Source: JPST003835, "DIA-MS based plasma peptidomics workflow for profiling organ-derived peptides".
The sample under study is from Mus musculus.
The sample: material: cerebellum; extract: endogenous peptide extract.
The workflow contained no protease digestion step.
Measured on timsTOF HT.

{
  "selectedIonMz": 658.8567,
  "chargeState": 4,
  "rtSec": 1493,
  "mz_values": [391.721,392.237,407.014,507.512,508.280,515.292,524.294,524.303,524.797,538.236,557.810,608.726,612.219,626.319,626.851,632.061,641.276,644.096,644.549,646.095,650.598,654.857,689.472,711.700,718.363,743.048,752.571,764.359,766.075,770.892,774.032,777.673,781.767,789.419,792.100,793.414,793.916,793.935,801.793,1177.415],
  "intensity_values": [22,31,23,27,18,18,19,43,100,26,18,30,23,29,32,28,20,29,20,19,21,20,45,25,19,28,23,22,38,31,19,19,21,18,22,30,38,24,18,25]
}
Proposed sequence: (ac)-SLKIQTSNVTNKNDPKSINSRVF (about even)
Precursor neutral mass: 2631.398 Da
Fragment assignments: b7-H2O^2 = 391.72, y4 = 508.28, y9-H2O^2 = 515.29, y9^2 = 524.30, b10^2 = 557.81, b14^2 = 793.41, b14^2 M+1 = 793.92